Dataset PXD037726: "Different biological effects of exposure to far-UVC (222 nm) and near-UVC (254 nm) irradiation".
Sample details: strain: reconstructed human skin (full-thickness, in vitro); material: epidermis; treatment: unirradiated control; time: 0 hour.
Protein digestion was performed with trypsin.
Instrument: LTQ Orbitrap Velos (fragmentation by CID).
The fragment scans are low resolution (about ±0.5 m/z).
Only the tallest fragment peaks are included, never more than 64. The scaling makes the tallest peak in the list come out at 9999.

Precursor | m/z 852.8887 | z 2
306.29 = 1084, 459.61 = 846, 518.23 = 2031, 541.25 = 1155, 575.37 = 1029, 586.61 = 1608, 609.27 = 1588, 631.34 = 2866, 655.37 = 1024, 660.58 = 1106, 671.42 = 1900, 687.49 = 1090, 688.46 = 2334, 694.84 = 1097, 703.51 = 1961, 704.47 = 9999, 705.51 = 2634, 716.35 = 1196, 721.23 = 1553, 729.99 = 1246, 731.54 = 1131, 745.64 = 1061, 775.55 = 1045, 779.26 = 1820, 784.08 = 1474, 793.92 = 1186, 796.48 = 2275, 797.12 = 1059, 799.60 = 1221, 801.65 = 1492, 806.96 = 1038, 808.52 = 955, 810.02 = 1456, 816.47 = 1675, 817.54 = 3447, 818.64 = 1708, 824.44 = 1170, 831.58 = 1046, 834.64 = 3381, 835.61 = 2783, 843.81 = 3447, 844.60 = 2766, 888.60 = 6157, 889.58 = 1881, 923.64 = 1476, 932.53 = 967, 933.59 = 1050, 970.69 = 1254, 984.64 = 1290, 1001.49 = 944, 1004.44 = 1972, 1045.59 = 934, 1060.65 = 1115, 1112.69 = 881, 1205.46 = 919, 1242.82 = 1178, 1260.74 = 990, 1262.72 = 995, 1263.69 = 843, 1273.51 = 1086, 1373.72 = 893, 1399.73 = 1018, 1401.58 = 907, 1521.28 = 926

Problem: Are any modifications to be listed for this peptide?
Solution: Yes. On the peptide: carbamidomethylation on C6.

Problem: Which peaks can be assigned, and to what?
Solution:
- y2 +MR, 306.29
- y6, 704.47
- y7 +L, 817.54
- y8 +D, 932.53
- y9 +L, 1045.59
- y10 +C[+57.0215], 1205.46
- y11 +G, 1262.72
- y14²⁺ +PTM, 796.48
- b6, 660.58
- b8 +LD, 888.60
- b9 +L, 1001.49
- b13, 1399.73
- y6-NH3, 687.49
- y7-H2O, 799.60
- p-H2O²⁺, 843.81
- y6 M+1, 705.51
- y7 M+1, 818.64
- b8 M+1, 889.58
- y11 M+1, 1263.69

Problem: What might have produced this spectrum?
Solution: IPTMGC[+57.0215]LDLPGEDMR
Probability correct: 99%
Other possibilities: -

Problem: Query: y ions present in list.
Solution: y2, y6, y7, y8, y9, y10, y11 and y14.

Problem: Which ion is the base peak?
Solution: mz=704.47; ion=y6; description=the last 6 residues (PGEDMR), charge 1+

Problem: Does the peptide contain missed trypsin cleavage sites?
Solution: No missed cleavages.

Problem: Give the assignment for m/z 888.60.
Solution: The ion b8 accounts for m/z 888.60: the first 8 residues (IPTMGCLD), charge 1+.